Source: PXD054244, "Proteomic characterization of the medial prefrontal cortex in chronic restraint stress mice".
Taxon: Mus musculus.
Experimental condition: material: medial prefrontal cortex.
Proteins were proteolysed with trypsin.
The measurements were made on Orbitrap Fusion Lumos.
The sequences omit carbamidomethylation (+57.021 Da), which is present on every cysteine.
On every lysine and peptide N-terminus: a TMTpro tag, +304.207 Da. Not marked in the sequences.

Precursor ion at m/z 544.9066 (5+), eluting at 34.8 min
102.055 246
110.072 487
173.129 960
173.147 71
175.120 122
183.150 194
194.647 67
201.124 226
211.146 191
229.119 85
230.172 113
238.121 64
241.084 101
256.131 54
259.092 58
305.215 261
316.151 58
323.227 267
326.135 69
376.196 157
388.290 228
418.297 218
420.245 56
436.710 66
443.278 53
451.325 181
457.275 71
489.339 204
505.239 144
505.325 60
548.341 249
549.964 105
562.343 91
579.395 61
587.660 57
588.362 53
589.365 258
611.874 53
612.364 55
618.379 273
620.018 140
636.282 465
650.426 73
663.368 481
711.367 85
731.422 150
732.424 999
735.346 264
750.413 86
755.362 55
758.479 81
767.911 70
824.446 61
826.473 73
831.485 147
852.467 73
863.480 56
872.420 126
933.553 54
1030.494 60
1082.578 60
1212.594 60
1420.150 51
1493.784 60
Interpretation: SLDKDPLLLSGTHVMEGSGR (0.90)
Monoisotopic mass: 2719.4824 Da | Precursor mass error: +5.2 ppm | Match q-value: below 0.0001 | From protein: Plasma membrane calcium-transporting ATPase 1 (Atp2b1, G5E829) | Location: 253-272 | Species: Mus musculus | Measured neutral mass: 2719.497 Da | Order taken from the database: S1-L2, D3-S10, G11-T12, G17-G19
Assigned peaks:
102.055 246 <E immonium>
110.072 487 <H immonium>
173.129 960 <unknown>
173.147 71 <unknown>
175.120 122 <y1>
183.150 194 <unknown>
194.647 67 <unknown>
201.124 226 <unknown>
211.146 191 <unknown>
229.119 85 <unknown>
230.172 113 <unknown>
238.121 64 <unknown>
241.084 101 <unknown>
256.131 54 <unknown>
259.092 58 <unknown>
305.215 261 <whole tag>
316.151 58 <unknown>
323.227 267 <unknown>
326.135 69 <unknown>
376.196 157 <y4>
388.290 228 <unknown>
418.297 218 <unknown>
420.245 56 <unknown>
436.710 66 <y8++>
443.278 53 <unknown>
451.325 181 <unknown>
457.275 71 <unknown>
489.339 204 <unknown>
505.239 144 <y5>
505.325 60 <b2>
548.341 249 <unknown>
549.964 105 <unknown>
562.343 91 <unknown>
579.395 61 <unknown>
587.660 57 <unknown>
588.362 53 <unknown>
589.365 258 <unknown>
611.874 53 <unknown>
612.364 55 <unknown>
618.379 273 <unknown>
620.018 140 <unknown>
636.282 465 <y6>
650.426 73 <unknown>
663.368 481 <unknown>
711.367 85 <unknown>
731.422 150 <unknown>
732.424 999 <unknown>
735.346 264 <y7>
750.413 86 <unknown>
755.362 55 <unknown>
758.479 81 <unknown>
767.911 70 <unknown>
824.446 61 <unknown>
826.473 73 <unknown>
831.485 147 <unknown>
852.467 73 <unknown>
863.480 56 <unknown>
872.420 126 <y8>
933.553 54 <unknown>
1030.494 60 <y10>
1082.578 60 <unknown>
1212.594 60 <y12-H2O>
1420.150 51 <unknown>
1493.784 60 <unknown>